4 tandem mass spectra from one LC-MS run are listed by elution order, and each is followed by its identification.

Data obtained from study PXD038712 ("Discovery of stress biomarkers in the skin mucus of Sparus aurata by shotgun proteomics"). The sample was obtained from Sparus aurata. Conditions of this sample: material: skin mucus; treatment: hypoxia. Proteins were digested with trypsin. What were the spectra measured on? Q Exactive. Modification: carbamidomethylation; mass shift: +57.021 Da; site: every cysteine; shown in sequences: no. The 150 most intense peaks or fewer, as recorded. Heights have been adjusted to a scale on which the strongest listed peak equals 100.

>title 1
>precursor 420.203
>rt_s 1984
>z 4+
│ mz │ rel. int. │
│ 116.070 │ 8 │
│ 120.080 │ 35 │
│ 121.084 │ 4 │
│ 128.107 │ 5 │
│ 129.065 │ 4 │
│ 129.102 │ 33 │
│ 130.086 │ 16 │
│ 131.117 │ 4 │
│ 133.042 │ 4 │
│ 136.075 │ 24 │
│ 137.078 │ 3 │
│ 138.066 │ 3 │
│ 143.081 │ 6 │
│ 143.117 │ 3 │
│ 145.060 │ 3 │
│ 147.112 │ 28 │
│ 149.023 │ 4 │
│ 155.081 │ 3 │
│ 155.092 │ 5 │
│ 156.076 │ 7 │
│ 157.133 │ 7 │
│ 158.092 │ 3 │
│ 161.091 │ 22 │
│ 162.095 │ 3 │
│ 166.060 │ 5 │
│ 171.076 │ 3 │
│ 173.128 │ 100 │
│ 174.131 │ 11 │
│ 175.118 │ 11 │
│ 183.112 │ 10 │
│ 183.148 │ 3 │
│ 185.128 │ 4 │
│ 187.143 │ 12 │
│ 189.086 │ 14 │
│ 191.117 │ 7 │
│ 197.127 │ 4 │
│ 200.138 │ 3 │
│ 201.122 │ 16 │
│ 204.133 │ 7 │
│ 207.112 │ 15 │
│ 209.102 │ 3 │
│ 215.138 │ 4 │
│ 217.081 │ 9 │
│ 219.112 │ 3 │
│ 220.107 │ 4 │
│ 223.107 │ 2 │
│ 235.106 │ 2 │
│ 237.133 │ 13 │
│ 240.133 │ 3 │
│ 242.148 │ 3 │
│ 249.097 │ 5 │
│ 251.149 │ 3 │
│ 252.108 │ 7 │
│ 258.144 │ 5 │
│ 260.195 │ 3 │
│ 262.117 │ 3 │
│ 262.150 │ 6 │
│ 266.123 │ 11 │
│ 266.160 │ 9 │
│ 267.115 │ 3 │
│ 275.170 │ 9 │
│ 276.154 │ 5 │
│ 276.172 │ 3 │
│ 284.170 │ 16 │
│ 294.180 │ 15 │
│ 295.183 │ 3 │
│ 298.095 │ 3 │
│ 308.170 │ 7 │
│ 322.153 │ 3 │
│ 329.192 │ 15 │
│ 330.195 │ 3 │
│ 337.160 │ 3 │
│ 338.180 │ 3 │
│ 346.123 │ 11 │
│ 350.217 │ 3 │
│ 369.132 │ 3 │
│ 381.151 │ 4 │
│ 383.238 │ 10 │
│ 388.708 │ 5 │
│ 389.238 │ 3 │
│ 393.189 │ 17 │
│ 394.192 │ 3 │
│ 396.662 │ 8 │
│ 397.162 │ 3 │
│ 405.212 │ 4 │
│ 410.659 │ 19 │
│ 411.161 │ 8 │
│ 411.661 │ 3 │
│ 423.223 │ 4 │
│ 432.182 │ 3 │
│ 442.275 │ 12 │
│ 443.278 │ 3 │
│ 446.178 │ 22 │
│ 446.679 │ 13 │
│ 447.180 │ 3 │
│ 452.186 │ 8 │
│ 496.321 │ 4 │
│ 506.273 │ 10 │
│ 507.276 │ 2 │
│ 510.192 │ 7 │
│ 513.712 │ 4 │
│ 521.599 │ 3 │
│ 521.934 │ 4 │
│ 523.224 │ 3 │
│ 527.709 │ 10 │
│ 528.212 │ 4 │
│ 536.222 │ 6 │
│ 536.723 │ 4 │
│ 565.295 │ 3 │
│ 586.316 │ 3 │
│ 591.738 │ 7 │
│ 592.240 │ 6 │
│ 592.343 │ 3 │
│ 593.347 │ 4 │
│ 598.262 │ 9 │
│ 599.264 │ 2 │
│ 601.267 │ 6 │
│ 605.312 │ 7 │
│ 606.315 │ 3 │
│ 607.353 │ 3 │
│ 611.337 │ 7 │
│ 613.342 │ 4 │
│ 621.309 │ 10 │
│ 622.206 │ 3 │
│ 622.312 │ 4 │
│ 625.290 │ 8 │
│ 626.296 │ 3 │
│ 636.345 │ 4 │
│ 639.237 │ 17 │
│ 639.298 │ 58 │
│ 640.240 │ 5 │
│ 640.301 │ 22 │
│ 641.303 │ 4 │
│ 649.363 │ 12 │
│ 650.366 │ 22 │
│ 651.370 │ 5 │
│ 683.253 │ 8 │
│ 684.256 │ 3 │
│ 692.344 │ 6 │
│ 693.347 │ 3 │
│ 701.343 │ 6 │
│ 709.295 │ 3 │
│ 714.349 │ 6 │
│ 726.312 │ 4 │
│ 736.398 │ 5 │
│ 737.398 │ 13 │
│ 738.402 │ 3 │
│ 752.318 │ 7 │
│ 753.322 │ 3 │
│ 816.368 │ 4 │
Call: HQADACHAYQIVHK [high]
Elemental formula: C72H108N24O21S
Calculated monoisotopic mass: 1676.7842 Da
Protein's organism: Sparus aurata
Assigned peaks: [(129.102, "y(1)-H2O"), (130.086, "y(1)-NH3"), (133.042, "imm(C(cam))"), (136.075, "imm(Y)"), (137.078, "imm(Y) iso1"), (147.112, "y(1)"), (249.097, "b(2)-NH3"), (262.117, "b(5) 2+"), (266.123, "b(2)"), (266.160, "y(2)-H2O"), (284.170, "y(2)"), (337.160, "b(3)"), (383.238, "y(3)"), (410.659, "b(7) 2+"), (411.161, "b(7) 2+ iso1"), (411.661, "b(7) 2+ iso2"), (446.178, "b(8) 2+"), (446.679, "b(8) 2+ iso1"), (447.180, "b(8) 2+ iso2"), (452.186, "b(4)"), (496.321, "y(4)"), (523.224, "b(5)"), (527.709, "b(9) 2+"), (528.212, "b(9) 2+ iso1"), (591.738, "b(10) 2+"), (592.240, "b(10) 2+ iso1"), (607.353, "y(5)-NH3"), (683.253, "b(6)"), (684.256, "b(6) iso1")]

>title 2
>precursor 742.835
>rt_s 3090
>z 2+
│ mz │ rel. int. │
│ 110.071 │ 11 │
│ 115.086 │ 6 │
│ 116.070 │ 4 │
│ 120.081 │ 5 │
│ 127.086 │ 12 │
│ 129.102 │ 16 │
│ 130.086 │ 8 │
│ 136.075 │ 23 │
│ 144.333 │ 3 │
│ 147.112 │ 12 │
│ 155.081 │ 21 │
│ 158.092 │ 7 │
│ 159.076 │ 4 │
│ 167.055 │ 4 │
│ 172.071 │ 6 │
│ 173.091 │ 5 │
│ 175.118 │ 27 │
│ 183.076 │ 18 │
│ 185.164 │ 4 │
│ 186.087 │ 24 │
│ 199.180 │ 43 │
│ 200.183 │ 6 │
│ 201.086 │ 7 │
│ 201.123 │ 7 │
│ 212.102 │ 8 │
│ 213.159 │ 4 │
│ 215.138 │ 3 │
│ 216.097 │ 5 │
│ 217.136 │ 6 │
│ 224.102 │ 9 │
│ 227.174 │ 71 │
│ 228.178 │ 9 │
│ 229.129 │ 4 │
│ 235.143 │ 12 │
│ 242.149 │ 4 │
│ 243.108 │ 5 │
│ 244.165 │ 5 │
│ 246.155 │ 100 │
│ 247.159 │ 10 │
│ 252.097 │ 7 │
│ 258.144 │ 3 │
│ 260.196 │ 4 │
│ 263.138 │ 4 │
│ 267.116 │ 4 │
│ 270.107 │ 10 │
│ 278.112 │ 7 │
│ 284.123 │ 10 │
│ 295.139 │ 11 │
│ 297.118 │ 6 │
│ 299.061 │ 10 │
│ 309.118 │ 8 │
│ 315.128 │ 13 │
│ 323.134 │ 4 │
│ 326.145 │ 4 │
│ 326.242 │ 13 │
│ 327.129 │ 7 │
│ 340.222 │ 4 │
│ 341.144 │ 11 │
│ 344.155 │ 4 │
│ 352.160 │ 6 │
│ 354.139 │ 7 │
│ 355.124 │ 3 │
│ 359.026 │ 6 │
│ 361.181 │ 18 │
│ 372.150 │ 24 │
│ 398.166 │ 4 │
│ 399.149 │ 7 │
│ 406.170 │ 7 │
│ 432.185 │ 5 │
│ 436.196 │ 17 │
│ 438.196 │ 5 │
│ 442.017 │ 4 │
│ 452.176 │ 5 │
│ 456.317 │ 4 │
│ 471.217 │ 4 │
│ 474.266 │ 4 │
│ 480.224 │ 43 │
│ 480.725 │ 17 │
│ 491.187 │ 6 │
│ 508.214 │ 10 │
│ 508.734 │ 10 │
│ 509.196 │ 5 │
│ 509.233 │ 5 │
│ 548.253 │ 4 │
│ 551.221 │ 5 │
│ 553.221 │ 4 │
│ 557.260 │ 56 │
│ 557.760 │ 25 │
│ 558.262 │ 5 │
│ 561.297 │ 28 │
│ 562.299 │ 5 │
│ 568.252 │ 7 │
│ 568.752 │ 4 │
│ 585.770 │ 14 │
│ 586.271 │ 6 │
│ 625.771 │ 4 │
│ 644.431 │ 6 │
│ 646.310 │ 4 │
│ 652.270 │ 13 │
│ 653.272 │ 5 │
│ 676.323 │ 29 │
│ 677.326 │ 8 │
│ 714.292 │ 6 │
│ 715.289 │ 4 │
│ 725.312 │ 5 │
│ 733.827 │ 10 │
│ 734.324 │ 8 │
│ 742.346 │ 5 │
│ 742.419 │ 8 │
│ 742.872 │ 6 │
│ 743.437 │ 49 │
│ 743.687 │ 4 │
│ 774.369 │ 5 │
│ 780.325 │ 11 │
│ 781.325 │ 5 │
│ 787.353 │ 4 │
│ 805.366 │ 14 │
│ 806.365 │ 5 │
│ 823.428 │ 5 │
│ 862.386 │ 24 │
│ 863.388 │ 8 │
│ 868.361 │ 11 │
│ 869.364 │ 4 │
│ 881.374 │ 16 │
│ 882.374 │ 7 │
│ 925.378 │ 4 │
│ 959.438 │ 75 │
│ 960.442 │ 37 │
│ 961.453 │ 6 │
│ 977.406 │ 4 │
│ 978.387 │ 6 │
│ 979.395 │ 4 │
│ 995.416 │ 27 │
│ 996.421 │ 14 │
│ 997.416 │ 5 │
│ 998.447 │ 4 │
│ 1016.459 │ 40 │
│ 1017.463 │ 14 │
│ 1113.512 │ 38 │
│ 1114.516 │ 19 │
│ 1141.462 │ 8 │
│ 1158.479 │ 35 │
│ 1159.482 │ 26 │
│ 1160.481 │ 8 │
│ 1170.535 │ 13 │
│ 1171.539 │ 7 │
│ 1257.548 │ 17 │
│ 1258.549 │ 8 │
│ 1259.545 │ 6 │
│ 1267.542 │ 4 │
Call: [Acetyl]-SANGPGPGEDSIDAR [high]
Elemental formula: C59H93N19O26
Calculated monoisotopic mass: 1483.6539 Da
Protein's organism: Sparus aurata
Assigned peaks: [(127.086, "internal GP-CO"), (155.081, "internal GP"), (158.092, "y(1)-NH3"), (172.071, "internal NG"), (173.091, "a(2)"), (175.118, "y(1)"), (183.076, "b(2)-H2O"), (186.087, "internal AN"), (201.086, "b(2)"), (201.123, "internal SI"), (212.102, "internal GPG"), (229.129, "y(2)-NH3"), (243.108, "internal ANG"), (246.155, "y(2)"), (247.159, "y(2) iso1"), (284.123, "internal PGE"), (297.118, "b(3)-H2O"), (315.128, "b(3)"), (326.145, "internal NGPG"), (341.144, "internal GPGE"), (344.155, "y(3)-NH3"), (354.139, "b(4)-H2O"), (355.124, "b(4)-NH3"), (361.181, "y(3)"), (372.150, "b(4)"), (399.149, "internal PGED"), (438.196, "internal PGPGE"), (452.176, "b(5)-NH3"), (471.217, "y(9)-H2O 2+"), (474.266, "y(4)"), (480.224, "y(9) 2+"), (480.725, "y(9) 2+ iso1"), (508.214, "b(6)-H2O"), (508.734, "y(10) 2+"), (509.196, "b(6)-NH3"), (509.233, "y(10) 2+ iso1"), (548.253, "y(11)-H2O 2+"), (553.221, "internal PGPGED"), (557.260, "y(11) 2+"), (557.760, "y(11) 2+ iso1"), (558.262, "y(11) 2+ iso2"), (561.297, "y(5)"), (562.299, "y(5) iso1"), (585.770, "y(12) 2+"), (586.271, "y(12) 2+ iso1"), (676.323, "y(6)"), (677.326, "y(6) iso1"), (733.827, "p-H2O 2+"), (734.324, "p-H2O 2+ iso1"), (787.353, "y(7)-H2O"), (805.366, "y(7)"), (806.365, "y(7) iso1"), (862.386, "y(8)"), (863.388, "y(8) iso1"), (959.438, "y(9)"), (960.442, "y(9) iso1"), (961.453, "y(9) iso2"), (998.447, "y(10)-H2O"), (1016.459, "y(10)"), (1017.463, "y(10) iso1"), (1113.512, "y(11)"), (1114.516, "y(11) iso1"), (1170.535, "y(12)"), (1171.539, "y(12) iso1"), (1267.542, "y(13)-NH3")]

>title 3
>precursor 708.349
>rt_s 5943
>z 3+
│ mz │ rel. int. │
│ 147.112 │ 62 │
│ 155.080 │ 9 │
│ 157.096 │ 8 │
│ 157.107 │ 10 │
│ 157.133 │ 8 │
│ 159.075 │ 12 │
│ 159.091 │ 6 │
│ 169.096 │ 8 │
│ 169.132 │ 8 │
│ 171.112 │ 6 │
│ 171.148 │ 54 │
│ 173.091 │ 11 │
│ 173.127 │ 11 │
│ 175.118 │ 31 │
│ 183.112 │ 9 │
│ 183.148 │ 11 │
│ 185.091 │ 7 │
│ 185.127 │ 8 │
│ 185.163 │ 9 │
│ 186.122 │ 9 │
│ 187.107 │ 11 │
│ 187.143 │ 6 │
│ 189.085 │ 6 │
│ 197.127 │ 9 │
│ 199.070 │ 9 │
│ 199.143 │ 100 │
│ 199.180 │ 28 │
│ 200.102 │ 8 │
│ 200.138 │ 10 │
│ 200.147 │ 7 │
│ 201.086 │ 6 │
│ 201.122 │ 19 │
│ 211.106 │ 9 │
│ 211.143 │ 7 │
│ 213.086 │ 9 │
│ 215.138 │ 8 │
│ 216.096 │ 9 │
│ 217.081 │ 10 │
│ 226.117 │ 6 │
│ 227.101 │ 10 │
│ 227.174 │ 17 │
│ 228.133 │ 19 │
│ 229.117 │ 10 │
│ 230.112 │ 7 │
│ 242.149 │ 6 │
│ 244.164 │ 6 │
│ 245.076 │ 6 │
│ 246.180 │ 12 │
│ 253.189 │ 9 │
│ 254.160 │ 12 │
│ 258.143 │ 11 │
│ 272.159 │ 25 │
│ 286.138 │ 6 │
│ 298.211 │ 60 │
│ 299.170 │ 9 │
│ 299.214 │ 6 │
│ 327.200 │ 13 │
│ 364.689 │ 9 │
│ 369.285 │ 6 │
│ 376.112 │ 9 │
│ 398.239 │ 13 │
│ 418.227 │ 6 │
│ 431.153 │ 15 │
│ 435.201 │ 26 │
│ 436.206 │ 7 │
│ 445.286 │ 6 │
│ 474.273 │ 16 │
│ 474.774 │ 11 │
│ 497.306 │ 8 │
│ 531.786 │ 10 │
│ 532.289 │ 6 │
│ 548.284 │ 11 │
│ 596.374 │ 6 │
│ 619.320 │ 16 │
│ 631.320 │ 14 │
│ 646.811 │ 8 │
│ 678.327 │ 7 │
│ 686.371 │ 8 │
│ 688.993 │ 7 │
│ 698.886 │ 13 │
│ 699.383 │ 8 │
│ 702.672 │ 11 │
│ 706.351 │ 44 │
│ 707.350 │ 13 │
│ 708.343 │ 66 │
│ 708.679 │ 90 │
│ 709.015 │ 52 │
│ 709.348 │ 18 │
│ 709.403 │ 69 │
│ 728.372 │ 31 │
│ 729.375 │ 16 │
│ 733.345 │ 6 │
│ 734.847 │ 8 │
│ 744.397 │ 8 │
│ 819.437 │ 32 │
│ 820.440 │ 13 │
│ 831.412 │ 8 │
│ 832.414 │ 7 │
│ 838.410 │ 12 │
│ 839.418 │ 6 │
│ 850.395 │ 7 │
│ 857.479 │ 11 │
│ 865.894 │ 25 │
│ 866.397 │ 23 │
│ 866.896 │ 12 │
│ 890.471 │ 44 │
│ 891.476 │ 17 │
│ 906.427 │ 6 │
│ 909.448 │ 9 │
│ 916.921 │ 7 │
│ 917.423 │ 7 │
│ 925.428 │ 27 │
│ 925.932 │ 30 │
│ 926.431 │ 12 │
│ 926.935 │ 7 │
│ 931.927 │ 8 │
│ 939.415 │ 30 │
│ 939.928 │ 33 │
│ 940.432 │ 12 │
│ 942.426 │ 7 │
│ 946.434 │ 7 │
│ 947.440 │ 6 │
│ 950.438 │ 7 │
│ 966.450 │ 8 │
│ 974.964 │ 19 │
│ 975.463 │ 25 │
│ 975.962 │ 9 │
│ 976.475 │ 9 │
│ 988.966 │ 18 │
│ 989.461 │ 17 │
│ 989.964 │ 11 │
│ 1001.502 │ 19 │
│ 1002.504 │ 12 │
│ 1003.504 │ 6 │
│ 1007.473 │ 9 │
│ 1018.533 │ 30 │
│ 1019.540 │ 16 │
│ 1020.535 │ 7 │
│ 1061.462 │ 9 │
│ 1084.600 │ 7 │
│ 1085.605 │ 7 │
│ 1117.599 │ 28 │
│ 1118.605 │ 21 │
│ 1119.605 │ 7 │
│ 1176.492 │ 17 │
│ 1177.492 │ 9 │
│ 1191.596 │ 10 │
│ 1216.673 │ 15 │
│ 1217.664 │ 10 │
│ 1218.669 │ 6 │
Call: RPWLYDDDDGRQVGGFVK [fairly high]
Elemental formula: C95H139N27O29
Calculated monoisotopic mass: 2122.0232 Da
Protein's organism: Sparus aurata
Assigned peaks: [(147.112, "y(1)"), (159.091, "imm(W)"), (197.127, "y(3) 2+"), (246.180, "y(2)"), (254.160, "b(2)"), (474.273, "y(9) 2+"), (474.774, "y(9) 2+ iso1"), (531.786, "y(10) 2+"), (532.289, "y(10) 2+ iso1"), (646.811, "y(12) 2+"), (702.672, "p-NH3 3+"), (708.343, "p 3+"), (708.679, "p 3+ iso1"), (709.015, "p 3+ iso2"), (709.348, "p 3+ iso3"), (831.412, "b(6)"), (832.414, "b(6) iso1"), (865.894, "b(15) 2+"), (866.397, "b(15) 2+ iso1"), (866.896, "b(15) 2+ iso2"), (946.434, "b(7)"), (947.440, "b(7) iso1"), (974.964, "y(17)-H2O 2+"), (975.463, "y(17)-H2O 2+ iso1"), (975.962, "y(17)-H2O 2+ iso2"), (988.966, "b(17) 2+"), (989.461, "b(17) 2+ iso1"), (989.964, "b(17) 2+ iso2"), (1061.462, "b(8)"), (1176.492, "b(9)"), (1177.492, "b(9) iso1")]

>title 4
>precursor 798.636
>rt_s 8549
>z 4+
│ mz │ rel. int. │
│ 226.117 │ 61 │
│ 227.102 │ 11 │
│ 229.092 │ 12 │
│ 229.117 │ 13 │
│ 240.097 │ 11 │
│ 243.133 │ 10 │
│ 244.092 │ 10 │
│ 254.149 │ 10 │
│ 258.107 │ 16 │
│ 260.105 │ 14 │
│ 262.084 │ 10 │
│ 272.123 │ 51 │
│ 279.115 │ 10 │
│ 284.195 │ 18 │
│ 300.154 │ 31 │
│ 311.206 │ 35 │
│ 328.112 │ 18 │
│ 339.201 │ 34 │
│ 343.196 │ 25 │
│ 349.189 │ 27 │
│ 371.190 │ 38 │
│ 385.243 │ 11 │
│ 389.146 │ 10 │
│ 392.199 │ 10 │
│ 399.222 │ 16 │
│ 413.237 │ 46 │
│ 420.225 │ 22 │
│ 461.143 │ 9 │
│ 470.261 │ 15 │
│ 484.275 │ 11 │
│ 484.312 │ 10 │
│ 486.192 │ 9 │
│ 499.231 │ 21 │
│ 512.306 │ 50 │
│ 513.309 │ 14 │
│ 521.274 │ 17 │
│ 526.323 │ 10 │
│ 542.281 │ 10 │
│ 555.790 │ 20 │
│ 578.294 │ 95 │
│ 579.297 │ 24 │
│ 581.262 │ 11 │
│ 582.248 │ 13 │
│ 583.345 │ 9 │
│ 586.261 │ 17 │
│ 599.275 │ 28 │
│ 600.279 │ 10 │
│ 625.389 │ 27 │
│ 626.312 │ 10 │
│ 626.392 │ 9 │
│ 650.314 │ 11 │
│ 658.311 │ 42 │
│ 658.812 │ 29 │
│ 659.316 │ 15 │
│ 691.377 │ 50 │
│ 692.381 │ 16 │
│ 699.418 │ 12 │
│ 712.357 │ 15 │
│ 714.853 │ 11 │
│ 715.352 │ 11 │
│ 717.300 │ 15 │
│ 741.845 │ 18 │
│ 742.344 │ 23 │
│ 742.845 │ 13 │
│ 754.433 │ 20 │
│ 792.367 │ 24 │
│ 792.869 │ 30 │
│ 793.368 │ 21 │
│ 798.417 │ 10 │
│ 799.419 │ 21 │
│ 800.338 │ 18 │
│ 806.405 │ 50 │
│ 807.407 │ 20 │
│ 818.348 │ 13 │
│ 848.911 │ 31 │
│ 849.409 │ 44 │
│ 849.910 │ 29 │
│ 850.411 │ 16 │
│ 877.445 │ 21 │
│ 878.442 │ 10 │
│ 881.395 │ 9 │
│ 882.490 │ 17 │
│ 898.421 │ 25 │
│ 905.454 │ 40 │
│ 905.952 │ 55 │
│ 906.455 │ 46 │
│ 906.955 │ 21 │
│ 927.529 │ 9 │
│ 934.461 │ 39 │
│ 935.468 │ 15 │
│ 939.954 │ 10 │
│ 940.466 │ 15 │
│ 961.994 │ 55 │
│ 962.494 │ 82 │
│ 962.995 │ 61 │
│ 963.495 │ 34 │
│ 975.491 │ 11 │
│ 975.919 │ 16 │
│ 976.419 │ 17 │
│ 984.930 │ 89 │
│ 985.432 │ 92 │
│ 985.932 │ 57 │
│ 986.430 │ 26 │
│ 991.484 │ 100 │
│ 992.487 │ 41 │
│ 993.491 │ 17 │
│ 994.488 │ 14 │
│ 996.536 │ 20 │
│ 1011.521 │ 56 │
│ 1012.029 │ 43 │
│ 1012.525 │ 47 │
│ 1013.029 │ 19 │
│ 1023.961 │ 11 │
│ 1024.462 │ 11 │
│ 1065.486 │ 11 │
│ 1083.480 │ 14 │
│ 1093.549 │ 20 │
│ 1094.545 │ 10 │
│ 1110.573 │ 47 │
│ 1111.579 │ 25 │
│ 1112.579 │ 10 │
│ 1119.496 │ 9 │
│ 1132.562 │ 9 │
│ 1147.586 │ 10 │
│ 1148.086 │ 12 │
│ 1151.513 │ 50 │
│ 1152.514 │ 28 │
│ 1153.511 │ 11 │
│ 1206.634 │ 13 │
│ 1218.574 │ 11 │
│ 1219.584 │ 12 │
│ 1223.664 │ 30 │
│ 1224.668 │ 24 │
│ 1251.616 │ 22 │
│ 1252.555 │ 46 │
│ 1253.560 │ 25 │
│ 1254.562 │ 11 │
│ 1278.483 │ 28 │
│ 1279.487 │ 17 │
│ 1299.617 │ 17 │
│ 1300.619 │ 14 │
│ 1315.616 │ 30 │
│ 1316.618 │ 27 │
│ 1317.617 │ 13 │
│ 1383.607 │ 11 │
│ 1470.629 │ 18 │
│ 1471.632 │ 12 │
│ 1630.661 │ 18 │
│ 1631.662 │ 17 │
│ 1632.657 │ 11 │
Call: IVAEVLEQNNLPGAICSMTCGGADIGTAMAK [high]
Elemental formula: C132H223N37O46S4
Calculated monoisotopic mass: 3190.5131 Da
Protein's organism: Sparus aurata
Assigned peaks: [(226.117, "internal PGA"), (244.092, "internal GAD"), (284.195, "b(3)"), (300.154, "internal VAE"), (339.201, "internal LPGA"), (343.196, "internal IGTA"), (349.189, "y(3)"), (385.243, "a(4)"), (399.222, "internal VAEV"), (413.237, "b(4)"), (420.225, "y(4)"), (484.312, "a(5)"), (486.192, "internal EQNN"), (499.231, "internal PGAIC"), (512.306, "b(5)"), (513.309, "b(5) iso1"), (521.274, "y(5)"), (578.294, "y(6)"), (579.297, "y(6) iso1"), (586.261, "internal PGAICS"), (625.389, "b(6)"), (626.392, "b(6) iso1"), (691.377, "y(7)"), (692.381, "y(7) iso1"), (754.433, "b(7)"), (806.405, "y(8)"), (807.407, "y(8) iso1"), (877.445, "y(9)"), (878.442, "y(9) iso1"), (882.490, "b(8)"), (934.461, "y(10)"), (935.468, "y(10) iso1"), (975.919, "y(20)-H2O 2+"), (976.419, "y(20)-H2O 2+ iso1"), (984.930, "y(20) 2+"), (985.432, "y(20) 2+ iso1"), (985.932, "y(20) 2+ iso2"), (991.484, "y(11)"), (992.487, "y(11) iso1"), (993.491, "y(11) iso2"), (994.488, "y(11) iso3"), (996.536, "b(9)"), (1093.549, "b(10)-NH3"), (1094.545, "b(10)-NH3 iso1"), (1110.573, "b(10)"), (1111.579, "b(10) iso1"), (1112.579, "b(10) iso2"), (1151.513, "y(12)"), (1152.514, "y(12) iso1"), (1153.511, "y(12) iso2"), (1206.634, "b(11)-NH3"), (1223.664, "b(11)"), (1224.668, "b(11) iso1"), (1252.555, "y(13)"), (1253.560, "y(13) iso1"), (1254.562, "y(13) iso2"), (1383.607, "y(14)"), (1470.629, "y(15)"), (1471.632, "y(15) iso1"), (1630.661, "y(16)"), (1631.662, "y(16) iso1"), (1632.657, "y(16) iso2")]
Probable second peptide in the scan: VGDVVIILTGWRPGSGYTNTMR (3+), giving b(3) 272.123, b(4) 371.190, b(5) 470.261, b(6) 583.345, y(9) 986.430, y(10) 1083.480